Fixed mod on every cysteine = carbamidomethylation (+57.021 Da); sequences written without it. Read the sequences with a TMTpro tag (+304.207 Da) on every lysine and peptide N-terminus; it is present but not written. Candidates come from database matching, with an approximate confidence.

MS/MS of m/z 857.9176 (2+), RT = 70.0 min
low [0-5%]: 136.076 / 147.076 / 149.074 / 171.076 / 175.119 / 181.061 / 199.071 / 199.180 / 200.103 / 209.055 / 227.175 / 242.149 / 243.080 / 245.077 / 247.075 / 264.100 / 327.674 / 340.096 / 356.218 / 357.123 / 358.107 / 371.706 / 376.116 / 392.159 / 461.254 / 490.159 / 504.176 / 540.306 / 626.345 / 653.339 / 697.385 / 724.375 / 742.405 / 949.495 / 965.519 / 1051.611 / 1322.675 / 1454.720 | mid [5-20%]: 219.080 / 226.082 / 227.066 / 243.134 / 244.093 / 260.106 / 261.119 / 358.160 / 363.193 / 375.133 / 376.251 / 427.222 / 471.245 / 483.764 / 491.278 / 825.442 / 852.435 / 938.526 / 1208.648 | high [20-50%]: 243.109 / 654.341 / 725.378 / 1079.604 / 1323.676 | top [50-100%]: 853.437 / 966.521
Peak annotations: 261.119 [y2 +QN], 392.159 [y3 +M], 376.251 [b1 +A], 491.278 [b2 +D], 654.341 [b3 +Y], 725.378 [b4 +A], 853.437 [b5 +Q], 966.521 [b6 +L], 1079.604 [b7 +L], 1208.648 [b8 +E], 1323.676 [b9 +D], 1454.720 [b10 +M], 243.109 [y2-H2O], 244.093 [y2-NH3], 375.133 [y3-NH3], 490.159 [y4-NH3], 949.495 [b6-NH3], 626.345 [a3], 697.385 [a4], 825.442 [a5], 938.526 [a6], 1051.611 [a7], 199.180 [int. LL-CO], 200.103 [int. AQ], 219.080 [int. DM-CO], 227.066 [int. ED-H2O], 227.175 [int. LL], 242.149 [int. QL], 243.134 [int. LE], 245.077 [int. ED], 247.075 [int. DM], 260.106 [int. MQ], 356.218 [int. LLE], 358.107 [int. EDM-H2O], 358.160 [int. LED], 376.116 [int. EDM], 471.245 [int. LLED], 504.176 [int. EDMQ], 136.076 [imm Y]
Best candidate: ADYAQLLEDMQN (99%)
PTMs: only the fixed ones | Formula: C67[13C]7H116N16[15N]2O26S | Monoisotopic mass: 1713.8204 Da | Precursor mass error: +0.1 ppm | Matched intensity: 81% | Cleavages seen: 10 of 11 | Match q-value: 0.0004 | Source protein: V-type proton ATPase catalytic subunit A (Atp6v1a, P50516) | Residues: 599-610 | Termini: one end was not made by the enzyme

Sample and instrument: Sample from Mus musculus. Sample details: extract: streptavidin-enriched biotinylated proteins. Digestion enzyme: trypsin. These are HCD spectra.